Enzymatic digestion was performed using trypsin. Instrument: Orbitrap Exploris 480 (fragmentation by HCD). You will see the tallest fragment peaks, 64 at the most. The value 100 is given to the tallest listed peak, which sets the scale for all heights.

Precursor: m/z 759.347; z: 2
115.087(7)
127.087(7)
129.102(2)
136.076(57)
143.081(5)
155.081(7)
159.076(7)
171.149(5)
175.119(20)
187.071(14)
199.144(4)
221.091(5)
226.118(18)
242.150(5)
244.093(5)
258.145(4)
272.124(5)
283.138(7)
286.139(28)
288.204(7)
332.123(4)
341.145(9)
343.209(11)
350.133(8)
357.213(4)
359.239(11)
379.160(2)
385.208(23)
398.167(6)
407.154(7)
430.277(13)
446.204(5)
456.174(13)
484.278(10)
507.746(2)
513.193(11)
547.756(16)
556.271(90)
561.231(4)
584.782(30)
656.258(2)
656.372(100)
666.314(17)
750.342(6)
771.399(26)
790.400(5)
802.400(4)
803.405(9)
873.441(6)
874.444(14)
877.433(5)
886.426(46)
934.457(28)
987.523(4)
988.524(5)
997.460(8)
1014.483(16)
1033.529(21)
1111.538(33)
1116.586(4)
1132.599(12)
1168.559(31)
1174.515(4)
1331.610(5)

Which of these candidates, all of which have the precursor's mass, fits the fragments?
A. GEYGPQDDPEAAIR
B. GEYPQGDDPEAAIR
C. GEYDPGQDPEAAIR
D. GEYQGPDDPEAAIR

Final answer: A, GEYGPQDDPEAAIR. Looking at matched b and y ions, we get 18 for A, 13 for B, 12 for C and 13 for D.

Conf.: 99%
Annotation:
  175.119 y1
  288.204 y2
  359.239 y3
  430.277 y4
  656.372 y6
  771.399 y7
  886.426 y8
  1014.483 y9
  507.746 y9++
  1111.538 y10
  556.271 y10++
  1168.559 y11
  584.782 y11++
  1331.610 y12
  666.314 y12++
  187.071 b2
  350.133 b3
  407.154 b4
  997.460 y9-NH3
  547.756 y10-NH3++
  332.123 b3-H2O
  159.076 a2
  379.160 a4
  750.342 prec-H2O++
  115.087 int. AA-CO
  127.087 int. GP-CO
  143.081 int. AA
  155.081 int. GP
  221.091 int. YG
  226.118 int. PQ
  244.093 int. QD
  272.124 int. EAA
  283.138 int. GPQ
  341.145 int. PQD
  385.208 int. EAAI
  398.167 int. GPQD
  446.204 int. YGPQ
  456.174 int. PQDD
  136.076 imm(Y)